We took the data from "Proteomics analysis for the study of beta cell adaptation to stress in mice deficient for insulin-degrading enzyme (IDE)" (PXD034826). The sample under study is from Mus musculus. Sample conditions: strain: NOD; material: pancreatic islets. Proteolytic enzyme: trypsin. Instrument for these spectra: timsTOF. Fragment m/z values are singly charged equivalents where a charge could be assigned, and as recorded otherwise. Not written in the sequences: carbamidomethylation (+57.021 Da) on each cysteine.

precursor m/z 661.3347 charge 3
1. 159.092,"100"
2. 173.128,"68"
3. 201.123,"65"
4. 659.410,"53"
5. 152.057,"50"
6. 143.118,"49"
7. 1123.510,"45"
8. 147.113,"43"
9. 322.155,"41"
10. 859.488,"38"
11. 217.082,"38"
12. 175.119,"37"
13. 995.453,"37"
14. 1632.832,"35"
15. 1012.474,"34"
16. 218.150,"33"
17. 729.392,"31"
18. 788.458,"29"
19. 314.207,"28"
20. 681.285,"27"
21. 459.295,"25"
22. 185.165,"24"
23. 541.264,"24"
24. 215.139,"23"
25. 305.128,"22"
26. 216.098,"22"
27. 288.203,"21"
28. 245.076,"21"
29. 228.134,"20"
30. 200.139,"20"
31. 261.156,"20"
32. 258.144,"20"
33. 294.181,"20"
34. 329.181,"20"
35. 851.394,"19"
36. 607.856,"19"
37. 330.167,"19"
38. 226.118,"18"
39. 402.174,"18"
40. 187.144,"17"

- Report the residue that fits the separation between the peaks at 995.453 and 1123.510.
  gap=128.057; residue=glutamine (Q); residue mass=128.059

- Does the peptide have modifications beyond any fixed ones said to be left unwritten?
  No modifications to list.

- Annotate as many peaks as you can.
  y1 147.11, imm W 159.09, y2-H2O 200.14, y2-NH3 201.12, internal ES 217.08, y2 218.15, internal ISG 258.14, internal SLL 314.21, a2 322.16, y3-NH3 329.18, internal ESL 330.17, y4 459.30, y6 659.41, b5 681.29, y7 788.46, y8 859.49, b9 995.45, b10 1123.51, y16 1632.83

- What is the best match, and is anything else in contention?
  WYHGHISGGQAESLLQAK, very high

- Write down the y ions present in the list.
  y1, y2, y4, y6, y7, y8 and y16.

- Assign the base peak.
  Peak at m/z 159.092, assigned imm W: the immonium ion of tryptophan.